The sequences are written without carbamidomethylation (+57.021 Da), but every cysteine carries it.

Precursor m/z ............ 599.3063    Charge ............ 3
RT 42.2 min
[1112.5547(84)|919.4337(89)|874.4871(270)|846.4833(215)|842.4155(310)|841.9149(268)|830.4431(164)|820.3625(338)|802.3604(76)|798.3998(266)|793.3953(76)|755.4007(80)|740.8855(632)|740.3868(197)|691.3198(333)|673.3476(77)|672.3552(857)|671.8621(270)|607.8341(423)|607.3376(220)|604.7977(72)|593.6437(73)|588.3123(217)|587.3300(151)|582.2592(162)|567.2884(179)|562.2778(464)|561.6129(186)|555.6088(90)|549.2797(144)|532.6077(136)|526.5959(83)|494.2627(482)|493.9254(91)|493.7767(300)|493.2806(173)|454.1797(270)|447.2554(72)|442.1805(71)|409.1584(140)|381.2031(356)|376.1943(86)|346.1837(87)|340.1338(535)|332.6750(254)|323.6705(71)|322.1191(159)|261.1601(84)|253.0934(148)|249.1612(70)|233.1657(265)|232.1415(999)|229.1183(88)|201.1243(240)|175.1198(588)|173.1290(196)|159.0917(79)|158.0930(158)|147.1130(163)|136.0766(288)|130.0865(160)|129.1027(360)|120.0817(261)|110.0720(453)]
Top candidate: LSDHEIDRLELQN(+0.98)GR
P(correct): 0.90
Other candidates: LSDHEIDRLELQ(+0.98)NGR - 0.10
Localization is not certain.
Calculated mass: 1794.8860 Da
Precursor mass error: +6.1 ppm
Intensity explained: 48%
Cleavages seen: 10 of 14
Taxon: Homo sapiens
Residues the ladder does not order: I6-D7, L9-E10, L11-N13
Annotated peaks, taking the likeliest candidate: 232.1415 [y2] | 672.3552 [y11(2+)] | 740.8855 [y12(2+)] | 175.1198 [y1] | 494.2627 [y12(3+)] | 110.0720 [imm. H] | 607.8341 [y10(2+)] | 842.4155 [y14(2+) M+1] | 493.7767 [y8(2+)] | 841.9149 [y14(2+)] | 798.3998 [y13(2+)] | 201.1243 [b2] | 588.3123 [y5] | 173.1290 [a2] | 561.6129 [y14(3+)] | 830.4431 [y7] | 582.2592 [b5] | 158.0930 [y1-NH3] | 253.0934 [internal DH] | 229.1183 [internal ID] | 604.7977 [b10(2+)]

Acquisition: The origin of the sample is Homo sapiens. MS/MS fragmentation: HCD.